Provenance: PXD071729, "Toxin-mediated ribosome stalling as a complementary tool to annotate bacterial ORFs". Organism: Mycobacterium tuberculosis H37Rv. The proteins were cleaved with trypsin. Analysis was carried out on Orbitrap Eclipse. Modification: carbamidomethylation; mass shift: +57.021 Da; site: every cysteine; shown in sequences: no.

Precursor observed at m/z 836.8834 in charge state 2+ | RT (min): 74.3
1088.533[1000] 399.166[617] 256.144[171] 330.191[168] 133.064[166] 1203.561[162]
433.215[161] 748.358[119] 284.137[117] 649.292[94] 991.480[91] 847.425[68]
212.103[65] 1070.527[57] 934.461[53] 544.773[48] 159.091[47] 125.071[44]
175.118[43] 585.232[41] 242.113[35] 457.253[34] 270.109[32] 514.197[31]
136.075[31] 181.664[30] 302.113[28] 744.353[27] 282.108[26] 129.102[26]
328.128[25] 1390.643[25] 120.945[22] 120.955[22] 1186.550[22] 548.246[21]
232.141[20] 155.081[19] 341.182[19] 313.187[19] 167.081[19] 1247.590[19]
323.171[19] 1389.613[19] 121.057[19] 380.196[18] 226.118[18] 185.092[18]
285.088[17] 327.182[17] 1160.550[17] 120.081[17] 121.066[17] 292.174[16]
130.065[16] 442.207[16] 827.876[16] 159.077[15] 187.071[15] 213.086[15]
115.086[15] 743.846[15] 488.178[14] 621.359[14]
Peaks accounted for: y1 (175.118), y2 (232.141), y4 (433.215), y5 (548.246), y6 (649.292), y7 (748.358), y8 (847.425), y9 (934.461), y10 (991.480), y11 (1088.533), y11²⁺ (544.773), y12 (1203.561), y14²⁺ (743.846), b2 (187.071), b5 (585.232), y11-H2O (1070.527), a2 (159.077), p-H2O²⁺ (827.876), internal PG (155.081), internal DP-CO (185.092), internal DP (213.086), internal PGS (242.113), internal PW-CO (256.144), internal DPG (270.109), internal PW (284.137), internal WD (302.113), internal PGSV (341.182), internal DPW (399.166), internal DPWD (514.197), imm. W (159.091)
Likeliest peptide: ADPWDPGSVVTDNSGR
ID confidence: 99%
Theoretical neutral mass: 1671.7489 Da | Mass error: +2.0 ppm | Matched intensity: 75% | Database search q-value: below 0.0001 | Protein: ESX-1 secretion system protein EccA1 (eccA1, P9WPH9) | Position in protein: 264-279 | Order not fixed by the main ion series: A1-D2, P3-W4, N13-S14